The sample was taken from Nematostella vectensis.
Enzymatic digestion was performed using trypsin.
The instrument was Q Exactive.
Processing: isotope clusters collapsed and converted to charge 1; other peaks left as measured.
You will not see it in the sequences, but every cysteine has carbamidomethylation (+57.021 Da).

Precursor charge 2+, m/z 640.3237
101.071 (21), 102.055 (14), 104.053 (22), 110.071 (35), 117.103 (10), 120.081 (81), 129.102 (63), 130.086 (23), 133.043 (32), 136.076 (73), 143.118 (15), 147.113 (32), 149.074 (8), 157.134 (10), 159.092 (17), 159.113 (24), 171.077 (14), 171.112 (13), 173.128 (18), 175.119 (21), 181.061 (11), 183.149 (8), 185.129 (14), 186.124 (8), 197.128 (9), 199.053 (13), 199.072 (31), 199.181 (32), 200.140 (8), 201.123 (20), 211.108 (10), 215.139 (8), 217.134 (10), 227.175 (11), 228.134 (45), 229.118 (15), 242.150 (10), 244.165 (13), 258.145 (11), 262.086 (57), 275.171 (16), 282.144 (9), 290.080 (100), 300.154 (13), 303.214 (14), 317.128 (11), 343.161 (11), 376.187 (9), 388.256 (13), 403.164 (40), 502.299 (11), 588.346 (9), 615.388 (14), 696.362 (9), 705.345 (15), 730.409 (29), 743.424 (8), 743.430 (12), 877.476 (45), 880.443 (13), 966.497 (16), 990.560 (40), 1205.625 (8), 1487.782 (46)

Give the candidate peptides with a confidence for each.
CELFDLNLQK
Probability: 99%
Could also be: none close

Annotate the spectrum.
101.071  Imm-Q
102.055  Imm-E
120.081  Imm-F
129.102  y1-H2O
130.086  y1-NH3
133.043  a1
147.113  y1
258.145  y2-NH3
262.086  a2
275.171  y2
290.080  b2
343.161  int. DLN
376.187  int. LFD
388.256  y3
403.164  b3
502.299  y4
730.409  y6
877.476  y7
990.560  y8